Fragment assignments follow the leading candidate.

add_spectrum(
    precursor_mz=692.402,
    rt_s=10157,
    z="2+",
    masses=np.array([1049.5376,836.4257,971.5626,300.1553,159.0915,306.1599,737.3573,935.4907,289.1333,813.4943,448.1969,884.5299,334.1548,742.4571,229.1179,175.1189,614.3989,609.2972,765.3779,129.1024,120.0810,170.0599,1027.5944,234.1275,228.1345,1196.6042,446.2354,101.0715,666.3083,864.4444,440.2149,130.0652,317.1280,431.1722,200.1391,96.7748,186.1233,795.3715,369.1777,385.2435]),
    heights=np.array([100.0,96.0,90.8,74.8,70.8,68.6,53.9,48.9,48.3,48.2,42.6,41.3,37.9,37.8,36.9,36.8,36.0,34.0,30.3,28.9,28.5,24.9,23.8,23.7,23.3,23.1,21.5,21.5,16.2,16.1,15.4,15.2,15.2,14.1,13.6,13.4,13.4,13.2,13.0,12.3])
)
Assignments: 175.1189 is y(1) +R, 614.3989 is y(6), 742.4571 is y(7) +Q, 813.4943 is y(8) +A, 884.5299 is y(9) +A, 971.5626 is y(10) +S, 229.1179 is b(2) +LD, 300.1553 is b(3) +A, 101.0715 is Imm-Q
ID: LDALSAAQGLAVVR
Conf.: 0.99
Mods: none; Chemical formula: C60H106N18O19; Calculated mass: 1382.7882 Da; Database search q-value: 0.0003; Residues the ladder does not order: L1-D2, G9-V13
Apparently also in the isolation window: WFNVVQYGVDR/2 at m/z 691.85, with 334.1548 is b(2), 446.2354 is y(4), 448.1969 is b(3), 609.2972 is y(5), 737.3573 is y(6), 836.4257 is y(7), 935.4907 is y(8), 1049.5376 is y(9), 1196.6042 is y(10)

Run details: Sample details: organism: Synechococcus; treatment: cyanophage infection. Protein cleavage by trypsin. The mass spectrometer used was Q Exactive, with HCD as the fragmentation method.